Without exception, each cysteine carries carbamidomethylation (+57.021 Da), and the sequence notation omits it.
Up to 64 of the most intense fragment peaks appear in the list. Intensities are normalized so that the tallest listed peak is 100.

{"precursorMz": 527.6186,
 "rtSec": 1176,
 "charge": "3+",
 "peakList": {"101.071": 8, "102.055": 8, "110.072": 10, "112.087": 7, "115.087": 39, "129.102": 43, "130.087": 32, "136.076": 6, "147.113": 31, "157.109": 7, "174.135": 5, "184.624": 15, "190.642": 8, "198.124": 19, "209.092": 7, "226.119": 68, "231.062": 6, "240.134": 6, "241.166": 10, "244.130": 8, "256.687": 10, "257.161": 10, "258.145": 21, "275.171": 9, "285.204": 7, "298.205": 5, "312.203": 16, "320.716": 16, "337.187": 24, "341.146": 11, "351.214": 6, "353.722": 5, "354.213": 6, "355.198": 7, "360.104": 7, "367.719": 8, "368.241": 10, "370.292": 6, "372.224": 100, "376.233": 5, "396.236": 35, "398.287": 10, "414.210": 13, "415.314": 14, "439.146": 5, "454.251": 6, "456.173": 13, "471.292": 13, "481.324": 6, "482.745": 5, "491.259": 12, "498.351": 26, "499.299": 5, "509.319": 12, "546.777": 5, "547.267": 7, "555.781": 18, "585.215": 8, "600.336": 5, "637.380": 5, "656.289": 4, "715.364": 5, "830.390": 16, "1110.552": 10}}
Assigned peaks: 372.224 [y3]; 226.119 [int. QP]; 129.102 [y1-H2O]; 130.087 [y1-NH3]; 147.113 [y1]; 258.145 [y2-NH3]; 198.124 [int. QP-CO]; 555.781 [b9++]; 830.390 [y7]; 312.203 [b5++]; 456.173 [int. PQDD]; 471.292 [y4]; 491.259 [b8++]; 509.319 [b4-NH3]; 341.146 [int. PQD]; 398.287 [b3]; 1110.552 [b9]; 257.161 [y2-H2O]; 275.171 [y2]; 101.071 [immonium Q]; 190.642 [b3-H2O++]; 585.215 [int. PQDDE]; 102.055 [immonium E]; 367.719 [b6-NH3++]; 547.267 [b9-NH3++]; 360.104 [int. DDE]; 112.087 [immonium R-NH3]; 285.204 [b2]; 355.198 [y3-NH3]; 370.292 [a3]; 354.213 [y3-H2O]; 231.062 [int. DD]; 482.745 [b8-NH3++]; 715.364 [y6]; 376.233 [b6++]; 600.336 [y5]; 546.777 [b9-H2O++]
Suggested sequence: RKLQPQDDEVPQK
Reliability: 0.99
Calculated mass: 1579.8318 Da
Share of listed intensity explained: 65%
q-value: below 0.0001
Source protein: mRNA cap guanine-N(7) methyltransferase (Rnmt, Q9D0L8)
Measured neutral mass: 1579.834 Da
Order taken from the database: R1-K2, Q4-P5

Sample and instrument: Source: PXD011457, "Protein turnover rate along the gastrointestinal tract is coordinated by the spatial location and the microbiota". Source species: Mus musculus. Sample conditions: fraction: SAX fraction pH 11. Proteins were cut into peptides with trypsin. Ion dissociation was performed by HCD.